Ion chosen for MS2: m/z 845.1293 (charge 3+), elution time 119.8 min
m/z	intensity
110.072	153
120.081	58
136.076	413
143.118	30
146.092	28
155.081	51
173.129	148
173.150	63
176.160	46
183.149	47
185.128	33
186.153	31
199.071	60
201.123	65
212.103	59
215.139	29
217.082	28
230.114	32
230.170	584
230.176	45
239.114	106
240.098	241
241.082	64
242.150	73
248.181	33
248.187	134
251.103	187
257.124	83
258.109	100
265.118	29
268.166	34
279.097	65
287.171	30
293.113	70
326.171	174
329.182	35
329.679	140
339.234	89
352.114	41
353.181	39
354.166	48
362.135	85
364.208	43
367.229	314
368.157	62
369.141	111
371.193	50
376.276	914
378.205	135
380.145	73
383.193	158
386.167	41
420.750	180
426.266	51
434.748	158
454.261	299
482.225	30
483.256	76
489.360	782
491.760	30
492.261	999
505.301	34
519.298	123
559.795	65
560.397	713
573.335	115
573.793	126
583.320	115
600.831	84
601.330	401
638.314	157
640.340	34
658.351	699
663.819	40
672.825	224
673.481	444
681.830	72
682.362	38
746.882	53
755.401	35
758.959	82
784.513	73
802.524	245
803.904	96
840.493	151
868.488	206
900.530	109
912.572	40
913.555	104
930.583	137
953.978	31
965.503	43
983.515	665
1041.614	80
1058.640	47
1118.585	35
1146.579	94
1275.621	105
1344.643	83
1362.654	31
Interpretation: [TMT6plex]-HSFGPLDYESLQQELALK[TMT6plex] (confidence 99%)
Theoretical neutral mass: 2532.3630 Da; Precursor mass error: +1.2 ppm; Cleavages seen: 17 of 17; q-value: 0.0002; Source protein: Isoform 3 of Glutaminase kidney isoform, mitochondrial (GLS, O94925-3); Protein's organism: Homo sapiens
Annotated peaks: immonium H (110.072); immonium F (120.081); immonium Y (136.076); int. GP (155.081); int. SL-CO (173.129); int. LA (185.128); int. ES-H2O (199.071); int. SL (201.123); int. ES (217.082); int. QE-CO (230.114); cleaved tag (230.170); int. QE-H2O (240.098); int. LQ (242.150); int. DY-CO (251.103); int. QQ (257.124); int. QE (258.109); int. YE-CO (265.118); int. GPL (268.166); int. DY (279.097); int. YE (293.113); int. PLD (326.171); int. SLQ (329.182); b_4++ (329.679); a_1 (339.234); int. QEL-H2O (353.181); int. YES-H2O (362.135); b_1 (367.229); int. QQE-H2O (368.157); int. QEL (371.193); y_1 (376.276); b_5++ (378.205); int. YES (380.145); int. GPLD (383.193); int. QQE (386.167); a_2 (426.266); b_6++ (434.748); b_2 (454.261); b_7-H2O++ (483.256); y_2 (489.360); b_7++ (492.261); y_3 (560.397); a_3 (573.335); b_8++ (573.793); b_3-H2O (583.320); b_3 (601.330); b_9++ (638.314); b_4-H2O (640.340); b_4 (658.351); b_10-H2O++ (672.825); y_4 (673.481); b_10++ (681.830); b_5 (755.401); y_5-H2O (784.513); y_5 (802.524); a_6 (840.493); b_6 (868.488); y_6-H2O (912.572); y_6-NH3 (913.555); y_6 (930.583); b_7-H2O (965.503); b_7 (983.515); y_7-NH3 (1041.614); y_7 (1058.640); a_8 (1118.585); b_8 (1146.579); b_9 (1275.621); b_10-H2O (1344.643); b_10 (1362.654)

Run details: organism=Homo sapiens. The digesting enzyme was trypsin. Fragment spectra were generated by HCD and measured on Q Exactive HF.